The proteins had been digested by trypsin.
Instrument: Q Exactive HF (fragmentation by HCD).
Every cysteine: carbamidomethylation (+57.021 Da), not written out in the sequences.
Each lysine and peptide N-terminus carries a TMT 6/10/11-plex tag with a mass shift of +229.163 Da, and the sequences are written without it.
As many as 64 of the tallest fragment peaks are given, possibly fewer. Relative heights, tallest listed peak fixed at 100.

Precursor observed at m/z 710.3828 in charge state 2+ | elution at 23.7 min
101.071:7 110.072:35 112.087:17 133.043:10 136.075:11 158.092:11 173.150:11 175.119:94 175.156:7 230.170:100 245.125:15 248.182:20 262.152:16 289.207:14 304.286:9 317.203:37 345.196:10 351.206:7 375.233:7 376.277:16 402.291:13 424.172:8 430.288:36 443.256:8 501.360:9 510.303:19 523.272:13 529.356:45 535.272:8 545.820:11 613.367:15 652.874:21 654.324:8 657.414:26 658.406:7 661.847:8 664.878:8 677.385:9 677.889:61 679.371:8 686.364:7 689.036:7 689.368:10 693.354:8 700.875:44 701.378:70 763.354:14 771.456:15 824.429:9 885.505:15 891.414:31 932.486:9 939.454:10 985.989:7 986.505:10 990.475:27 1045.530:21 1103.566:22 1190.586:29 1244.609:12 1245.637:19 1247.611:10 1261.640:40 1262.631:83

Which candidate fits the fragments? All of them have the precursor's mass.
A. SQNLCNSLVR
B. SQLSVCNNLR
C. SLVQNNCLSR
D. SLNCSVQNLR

C; SLVQNNCLSR.

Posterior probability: 0.99
Identified fragments: immonium Q at 101.071, immonium R-NH3 at 112.087, immonium C(cam) at 133.043, y1-NH3 at 158.092, y1 at 175.119, intact tag at 230.170, y2-NH3 at 245.125, y2 at 262.152, a1 at 289.207, b1 at 317.203, y3 at 375.233, a2 at 402.291, b2 at 430.288, a3 at 501.360, b3 at 529.356, y4 at 535.272, b4 at 657.414, parent-H2O^2 at 701.378, y6 at 763.354, b5 at 771.456, b6 at 885.505, y7 at 891.414, y8 at 990.475, b7 at 1045.530, y9 at 1103.566, b9 at 1245.637